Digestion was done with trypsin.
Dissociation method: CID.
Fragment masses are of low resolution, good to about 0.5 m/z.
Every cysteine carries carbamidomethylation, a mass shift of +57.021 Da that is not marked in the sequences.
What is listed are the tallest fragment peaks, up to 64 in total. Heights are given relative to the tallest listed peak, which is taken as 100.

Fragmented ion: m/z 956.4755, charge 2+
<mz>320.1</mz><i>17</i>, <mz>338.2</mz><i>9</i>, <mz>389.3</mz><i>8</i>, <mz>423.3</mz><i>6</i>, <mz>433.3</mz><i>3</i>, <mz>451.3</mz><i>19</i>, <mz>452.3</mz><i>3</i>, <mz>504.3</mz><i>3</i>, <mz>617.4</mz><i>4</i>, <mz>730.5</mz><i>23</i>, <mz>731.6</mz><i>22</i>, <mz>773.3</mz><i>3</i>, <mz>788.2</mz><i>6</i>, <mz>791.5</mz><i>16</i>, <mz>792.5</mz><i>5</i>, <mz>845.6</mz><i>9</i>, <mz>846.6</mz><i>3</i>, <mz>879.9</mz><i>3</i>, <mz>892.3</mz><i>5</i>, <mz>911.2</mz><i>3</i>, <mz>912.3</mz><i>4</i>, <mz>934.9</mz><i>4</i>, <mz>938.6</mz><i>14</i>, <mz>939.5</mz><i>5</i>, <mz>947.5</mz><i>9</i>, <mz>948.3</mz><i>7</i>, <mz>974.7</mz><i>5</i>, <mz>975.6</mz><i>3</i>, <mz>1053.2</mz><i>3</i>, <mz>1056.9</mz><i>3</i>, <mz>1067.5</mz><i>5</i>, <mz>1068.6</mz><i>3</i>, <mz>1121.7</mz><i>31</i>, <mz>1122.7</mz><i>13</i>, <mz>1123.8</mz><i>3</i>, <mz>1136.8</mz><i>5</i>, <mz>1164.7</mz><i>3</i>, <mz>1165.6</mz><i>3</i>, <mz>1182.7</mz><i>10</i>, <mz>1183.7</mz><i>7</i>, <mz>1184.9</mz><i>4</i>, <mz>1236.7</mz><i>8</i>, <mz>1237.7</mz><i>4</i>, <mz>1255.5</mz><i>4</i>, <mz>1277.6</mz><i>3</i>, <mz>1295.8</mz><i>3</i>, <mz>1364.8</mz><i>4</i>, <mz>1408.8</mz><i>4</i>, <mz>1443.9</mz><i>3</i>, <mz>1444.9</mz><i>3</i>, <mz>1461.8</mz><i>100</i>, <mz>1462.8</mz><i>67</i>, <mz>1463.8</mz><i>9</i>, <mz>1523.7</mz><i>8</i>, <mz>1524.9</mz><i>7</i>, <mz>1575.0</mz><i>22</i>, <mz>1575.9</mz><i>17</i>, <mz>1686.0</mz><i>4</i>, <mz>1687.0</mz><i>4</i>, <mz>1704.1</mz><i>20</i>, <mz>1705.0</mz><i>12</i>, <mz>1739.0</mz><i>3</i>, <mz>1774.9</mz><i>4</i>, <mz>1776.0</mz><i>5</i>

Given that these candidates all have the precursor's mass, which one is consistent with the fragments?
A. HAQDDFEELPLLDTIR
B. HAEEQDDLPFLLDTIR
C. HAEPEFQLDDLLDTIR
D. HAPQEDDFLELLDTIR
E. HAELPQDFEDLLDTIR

E, peptide HAELPQDFEDLLDTIR. Counting the matched b and y ions gives 13 for A, 15 for B, 15 for C, 11 for D and 24 for E.

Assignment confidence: 0.99
Peak assignments: 1461.8 (y12), 1462.8 (y12 isotope), 1121.7 (y9), 730.5 (y6), 1575.0 (y13), 1704.1 (y14), 451.3 (b4), 1575.9 (y13 isotope), 320.1 (b3-18), 791.5 (b7), 938.6 (b8), 1122.7 (y9 isotope), 1705.0 (y14 isotope), 1182.7 (b10), 947.5 (prec-18^2+), 845.6 (y7), 338.2 (b3), 1236.7 (y10), 1523.7 (b13), 389.3 (y3), 1524.9 (b13 isotope), 1183.7 (b10 isotope), 788.2 (y13^2+), 423.3 (a4), 974.7 (y8), 1067.5 (b9), 792.5 (b7 isotope), 939.5 (b8 isotope), 1408.8 (b12), 1237.7 (y10 isotope), 617.4 (y5), 1686.0 (y14-18), 1364.8 (y11), 1774.9 (y15), 452.3 (b4 isotope), 433.3 (b4-18), 504.3 (y4), 773.3 (b7-18), 1295.8 (b11), 846.6 (y7 isotope), 1443.9 (y12-18), 1068.6 (b9 isotope), 1277.6 (b11-18), 1164.7 (b10-18), 975.6 (y8 isotope)